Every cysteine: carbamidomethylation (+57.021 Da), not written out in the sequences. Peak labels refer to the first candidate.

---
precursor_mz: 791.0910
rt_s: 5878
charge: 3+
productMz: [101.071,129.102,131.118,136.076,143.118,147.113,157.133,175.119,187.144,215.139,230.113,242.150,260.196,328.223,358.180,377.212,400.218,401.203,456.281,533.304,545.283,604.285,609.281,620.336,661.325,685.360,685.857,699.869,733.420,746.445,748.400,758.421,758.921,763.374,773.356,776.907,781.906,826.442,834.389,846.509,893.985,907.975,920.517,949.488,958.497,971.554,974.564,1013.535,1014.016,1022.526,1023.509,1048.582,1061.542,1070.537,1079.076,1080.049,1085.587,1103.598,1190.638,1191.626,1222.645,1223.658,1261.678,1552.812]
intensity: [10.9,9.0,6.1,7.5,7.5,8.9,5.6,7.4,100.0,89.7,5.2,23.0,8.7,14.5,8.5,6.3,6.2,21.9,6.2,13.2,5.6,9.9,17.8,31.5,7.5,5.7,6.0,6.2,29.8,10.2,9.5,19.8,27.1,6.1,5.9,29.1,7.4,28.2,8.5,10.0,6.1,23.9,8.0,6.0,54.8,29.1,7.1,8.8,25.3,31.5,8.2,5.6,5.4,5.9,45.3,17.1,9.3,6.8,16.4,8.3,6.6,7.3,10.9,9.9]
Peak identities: 101.071 is Imm-Q | 136.076 is Imm-Y | 175.119 is y_1 | 187.144 is a_2 | 215.139 is b_2 | 230.113 is QT internal | 242.150 is LQ internal | 328.223 is b_3 | 377.212 is y_3 | 456.281 is b_4 | 533.304 is y_5 | 620.336 is y_6 | 699.869 is y_13^2+ | 733.420 is y_7 | 748.400 is y_14^2+ | 776.907 is y_15^2+ | 826.442 is y_16^2+ | 846.509 is y_8 | 907.975 is y_17^2+ | 949.488 is y_18-H2O^2+ | 958.497 is y_18^2+ | 974.564 is y_9 | 1014.016 is y_19-NH3^2+ | 1022.526 is y_19^2+ | 1079.076 is y_20^2+ | 1085.587 is y_10-H2O | 1103.598 is y_10 | 1190.638 is y_11 | 1261.678 is y_12 | 1552.812 is y_15
Proposed sequence: TLLQTYVGPHASEQILSGVTTR (99%)
Modifications: none | Formula: C104H171N29O34 | Error: -1.3 ppm | Intensity explained: 67% | Cleavages seen: 18 of 21 | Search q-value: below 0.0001 | Neutral mass: 2370.251 Da | Order not shown by the fragments: T1-L2, G18-V19

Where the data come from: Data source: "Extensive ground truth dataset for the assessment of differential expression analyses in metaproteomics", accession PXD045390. The proteins had been digested by trypsin. How were the spectra acquired? On Orbitrap Exploris 480, using HCD.